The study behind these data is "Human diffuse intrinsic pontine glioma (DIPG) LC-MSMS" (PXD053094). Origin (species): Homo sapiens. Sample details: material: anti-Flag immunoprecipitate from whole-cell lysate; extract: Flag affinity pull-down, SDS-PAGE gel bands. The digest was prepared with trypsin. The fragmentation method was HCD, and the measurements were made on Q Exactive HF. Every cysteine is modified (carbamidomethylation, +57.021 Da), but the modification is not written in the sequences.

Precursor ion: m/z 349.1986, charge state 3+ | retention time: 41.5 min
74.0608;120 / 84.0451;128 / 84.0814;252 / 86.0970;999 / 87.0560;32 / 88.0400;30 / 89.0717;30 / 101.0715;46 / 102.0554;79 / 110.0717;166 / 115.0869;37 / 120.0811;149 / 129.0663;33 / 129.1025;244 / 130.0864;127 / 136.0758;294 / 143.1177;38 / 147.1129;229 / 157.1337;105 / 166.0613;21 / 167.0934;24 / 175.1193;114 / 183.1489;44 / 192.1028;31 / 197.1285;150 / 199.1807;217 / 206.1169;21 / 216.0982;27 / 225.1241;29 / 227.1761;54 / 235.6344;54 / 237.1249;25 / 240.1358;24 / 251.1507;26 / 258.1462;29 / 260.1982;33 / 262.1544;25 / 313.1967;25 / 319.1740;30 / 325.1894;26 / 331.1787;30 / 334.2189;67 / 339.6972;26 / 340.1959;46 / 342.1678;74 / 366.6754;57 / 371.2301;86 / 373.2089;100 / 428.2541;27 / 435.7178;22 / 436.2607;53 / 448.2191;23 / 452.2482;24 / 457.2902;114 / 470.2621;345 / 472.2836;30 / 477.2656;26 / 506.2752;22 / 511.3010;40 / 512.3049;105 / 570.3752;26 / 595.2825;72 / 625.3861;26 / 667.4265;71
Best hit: YTNPIGRPK
Match probability: 90%
Not ruled out: none found
Modifications: none
Intensity explained: 46%
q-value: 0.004
Species: Homo sapiens
Precursor neutral mass: 1044.574 Da
Order not shown by the fragments: Y1-N3, G6-P8
Fragment annotation:
m/z 86.0970: imm. L/I
m/z 136.0758: imm. Y
m/z 84.0814: imm. K-NH3
m/z 129.1025: y1-H2O
m/z 147.1129: y1
m/z 130.0864: y1-NH3
m/z 74.0608: y1²⁺
m/z 457.2902: y4
m/z 667.4265: y6
m/z 334.2189: y6²⁺
m/z 87.0560: imm. N
m/z 570.3752: y5
m/z 325.1894: int NPI
m/z 237.1249: a2